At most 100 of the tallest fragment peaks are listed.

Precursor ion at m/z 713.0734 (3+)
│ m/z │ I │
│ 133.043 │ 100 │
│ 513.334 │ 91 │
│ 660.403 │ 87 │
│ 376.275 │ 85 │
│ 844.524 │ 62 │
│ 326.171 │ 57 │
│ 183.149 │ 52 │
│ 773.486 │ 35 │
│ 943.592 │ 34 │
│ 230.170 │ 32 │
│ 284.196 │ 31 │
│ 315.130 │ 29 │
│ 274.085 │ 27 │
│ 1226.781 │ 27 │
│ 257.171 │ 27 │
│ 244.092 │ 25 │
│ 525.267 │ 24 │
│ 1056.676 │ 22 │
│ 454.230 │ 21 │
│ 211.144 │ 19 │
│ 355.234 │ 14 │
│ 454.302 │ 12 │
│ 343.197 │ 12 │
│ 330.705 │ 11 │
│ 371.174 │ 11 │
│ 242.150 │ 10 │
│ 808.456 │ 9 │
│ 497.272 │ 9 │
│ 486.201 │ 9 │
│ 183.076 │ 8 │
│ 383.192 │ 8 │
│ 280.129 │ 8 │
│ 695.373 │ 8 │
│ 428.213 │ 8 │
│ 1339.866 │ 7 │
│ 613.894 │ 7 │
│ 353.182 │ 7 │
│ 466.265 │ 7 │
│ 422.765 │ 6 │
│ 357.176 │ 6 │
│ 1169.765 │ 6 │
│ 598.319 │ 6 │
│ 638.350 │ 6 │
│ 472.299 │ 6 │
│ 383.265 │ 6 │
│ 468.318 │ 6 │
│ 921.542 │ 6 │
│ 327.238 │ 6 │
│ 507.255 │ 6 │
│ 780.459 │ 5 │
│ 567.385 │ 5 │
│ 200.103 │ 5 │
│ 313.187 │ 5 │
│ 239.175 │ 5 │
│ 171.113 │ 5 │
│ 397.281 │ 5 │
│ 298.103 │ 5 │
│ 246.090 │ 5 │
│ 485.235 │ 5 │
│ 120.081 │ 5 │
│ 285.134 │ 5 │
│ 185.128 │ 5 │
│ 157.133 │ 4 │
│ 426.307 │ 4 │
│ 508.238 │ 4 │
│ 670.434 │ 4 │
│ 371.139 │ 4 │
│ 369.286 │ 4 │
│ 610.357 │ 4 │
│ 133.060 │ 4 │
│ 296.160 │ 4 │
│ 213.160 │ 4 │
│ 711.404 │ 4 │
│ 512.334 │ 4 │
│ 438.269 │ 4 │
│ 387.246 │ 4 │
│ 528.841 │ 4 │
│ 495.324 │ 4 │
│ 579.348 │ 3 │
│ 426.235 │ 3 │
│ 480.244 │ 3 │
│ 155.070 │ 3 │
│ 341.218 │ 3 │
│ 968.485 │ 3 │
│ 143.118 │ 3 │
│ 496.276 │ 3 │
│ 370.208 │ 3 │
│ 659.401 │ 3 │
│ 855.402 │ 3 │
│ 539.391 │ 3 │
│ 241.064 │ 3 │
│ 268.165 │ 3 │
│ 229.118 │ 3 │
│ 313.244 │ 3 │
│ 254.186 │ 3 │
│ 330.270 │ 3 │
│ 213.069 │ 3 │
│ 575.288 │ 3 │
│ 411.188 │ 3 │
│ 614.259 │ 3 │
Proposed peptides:
1) [Acetyl]-AC[Carbamidomethyl]PLDQAIGLLVAIFHK[TMT6plex] 0.99
Mods: acetylation on the N-terminus, carbamidomethylation on C2 and a TMT 6/10/11-plex tag on K17
Molecular formula: C96[13C]4H162N23[15N]O25S
Cleavages seen: 12 of 16
Protein match: Protein S100-A6 (S100A6, P06703)
Residues: 2-18
Taxon: Homo sapiens
Neutral mass: 2136.198 Da
Stretches of unproven order: A1-C2, L4-A7
Peaks accounted for: [(376.275, "y1"), (513.334, "y2"), (257.171, "y2^2"), (660.403, "y3"), (330.705, "y3^2"), (773.486, "y4"), (387.246, "y4^2"), (844.524, "y5"), (422.765, "y5^2"), (943.592, "y6"), (472.299, "y6^2"), (1056.676, "y7"), (528.841, "y7^2"), (1169.765, "y8"), (1226.781, "y9"), (613.894, "y9^2"), (1339.866, "y10"), (670.434, "y10^2"), (274.085, "b2"), (371.139, "b3"), (495.324, "y2-18"), (246.090, "a2"), (143.118, "int IG-28"), (157.133, "int AI-28"), (171.113, "int IG"), (183.149, "int PL-28"), (185.128, "int AI"), (200.103, "int QA"), (211.144, "int PL"), (213.160, "int LV"), (229.118, "int LD"), (242.150, "int AIG"), (244.092, "int DQ"), (284.196, "int IGL"), (285.134, "int FH"), (313.187, "int QAI"), (315.130, "int DQA"), (326.171, "int PLD"), (355.234, "int AIGL"), (357.176, "int LDQ"), (370.208, "int QAIG"), (371.174, "int C[Carbamidomethyl]PL"), (383.265, "int GLLV"), (397.281, "int IGLL"), (428.213, "int LDQA"), (454.230, "int PLDQ"), (486.201, "int C[Carbamidomethyl]PLD"), (525.267, "int PLDQA"), (638.350, "int PLDQAI"), (120.081, "imm F"), (133.043, "imm C(cam)"), (230.170, "intact tag")]

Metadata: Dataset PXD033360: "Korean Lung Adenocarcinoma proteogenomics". The sample derives from Homo sapiens. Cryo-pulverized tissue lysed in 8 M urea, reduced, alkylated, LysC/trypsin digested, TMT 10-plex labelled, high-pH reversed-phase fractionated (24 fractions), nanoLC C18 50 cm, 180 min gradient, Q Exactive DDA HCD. Sample conditions: material: lung tissue; clinical group: never-smoker lung adenocarcinoma without EGFR or ALK alteration; extract: tryptic peptides, high-pH reversed-phase fraction, global proteome; fraction: 10. Digestion protease: trypsin. The peptide ions were fragmented by HCD; the mass spectrometer was Q Exactive.